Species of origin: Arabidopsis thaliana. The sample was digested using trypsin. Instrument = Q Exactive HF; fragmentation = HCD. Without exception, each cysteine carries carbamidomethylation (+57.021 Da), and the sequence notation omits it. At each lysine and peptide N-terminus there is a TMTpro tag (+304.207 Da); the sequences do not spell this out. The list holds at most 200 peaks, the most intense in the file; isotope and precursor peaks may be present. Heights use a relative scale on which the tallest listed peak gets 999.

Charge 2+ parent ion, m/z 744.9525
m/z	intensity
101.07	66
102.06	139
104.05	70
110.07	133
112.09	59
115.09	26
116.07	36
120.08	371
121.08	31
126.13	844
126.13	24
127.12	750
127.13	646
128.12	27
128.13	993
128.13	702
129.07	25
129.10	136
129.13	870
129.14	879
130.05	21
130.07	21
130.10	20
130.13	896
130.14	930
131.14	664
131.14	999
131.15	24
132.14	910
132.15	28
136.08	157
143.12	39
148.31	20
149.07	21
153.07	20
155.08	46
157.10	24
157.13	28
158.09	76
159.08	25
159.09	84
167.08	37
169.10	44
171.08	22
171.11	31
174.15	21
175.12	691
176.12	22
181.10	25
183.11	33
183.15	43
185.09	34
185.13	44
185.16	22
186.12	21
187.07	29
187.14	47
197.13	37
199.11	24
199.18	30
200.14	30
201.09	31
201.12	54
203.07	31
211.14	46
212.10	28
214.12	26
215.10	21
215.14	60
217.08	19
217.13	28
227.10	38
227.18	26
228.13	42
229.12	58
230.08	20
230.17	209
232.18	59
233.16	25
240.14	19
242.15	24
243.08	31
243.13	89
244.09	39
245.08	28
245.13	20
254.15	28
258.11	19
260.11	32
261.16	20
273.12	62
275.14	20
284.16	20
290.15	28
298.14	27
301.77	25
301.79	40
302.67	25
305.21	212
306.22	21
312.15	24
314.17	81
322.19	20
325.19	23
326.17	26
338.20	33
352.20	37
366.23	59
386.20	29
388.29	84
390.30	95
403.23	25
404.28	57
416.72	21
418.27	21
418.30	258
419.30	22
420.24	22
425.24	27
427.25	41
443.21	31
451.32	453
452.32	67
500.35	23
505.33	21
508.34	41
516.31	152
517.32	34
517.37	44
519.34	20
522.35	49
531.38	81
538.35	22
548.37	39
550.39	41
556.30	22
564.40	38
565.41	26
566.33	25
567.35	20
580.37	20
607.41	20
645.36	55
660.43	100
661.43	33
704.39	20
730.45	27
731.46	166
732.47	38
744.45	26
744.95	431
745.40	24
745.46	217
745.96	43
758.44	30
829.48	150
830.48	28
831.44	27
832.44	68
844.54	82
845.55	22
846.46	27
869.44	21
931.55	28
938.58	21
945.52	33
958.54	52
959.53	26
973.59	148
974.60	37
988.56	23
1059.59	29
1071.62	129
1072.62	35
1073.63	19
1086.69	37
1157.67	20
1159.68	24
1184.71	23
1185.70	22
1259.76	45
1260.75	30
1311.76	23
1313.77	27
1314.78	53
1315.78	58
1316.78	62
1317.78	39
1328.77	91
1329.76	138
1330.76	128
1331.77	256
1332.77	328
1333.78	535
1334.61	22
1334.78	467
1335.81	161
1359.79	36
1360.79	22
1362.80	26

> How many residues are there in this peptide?
The peptide has 10 residues.

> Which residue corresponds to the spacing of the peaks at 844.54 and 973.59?
Spacing 129.05 -> glutamate (E), residue mass 129.04.

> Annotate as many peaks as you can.
y1 +R (175.12); y2 +D (290.15); y3 +I (403.23); y4 +L (516.31); y5 +E (645.36); y6 +I (758.44); y7 +A (829.48); b1 +L (418.30); b2 +L (531.38); b3 +E (660.43); b4 +A (731.46); b5 +I (844.54); b6 +E (973.59); b9 +LID (1314.78); y1-NH3 (158.09); y2-NH3 (273.12); y3-NH3 (386.20); a1 (390.30); prec++ (744.95); int. LEA (314.17); int. LEAI (427.25); int. EAIE (443.21); immonium E (102.06); immonium R-NH3 (112.09); tag ion (305.21); reporter ion (126.13); reporter ion (126.13); reporter ion (127.12); reporter ion (127.13); reporter ion (128.12); reporter ion (128.13); reporter ion (128.13); reporter ion (129.13); reporter ion (129.14); reporter ion (130.13); reporter ion (130.14); reporter ion (131.14); reporter ion (131.14); reporter ion (131.15); reporter ion (132.14); reporter ion (132.15); y1 M+1 (176.12); tag ion M+1 (306.22); b1 M+1 (419.30); y4 M+1 (517.32); b3 M+1 (661.43); b4 M+1 (732.47); prec++ M+1 (745.46); prec++ M+2 (745.96); y7 M+1 (830.48); b5 M+1 (845.55); b9 M+1 (1315.78); b9 M+2 (1316.78); b9 M+3 (1317.78)

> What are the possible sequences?
LLEAIELIDR, probability 0.99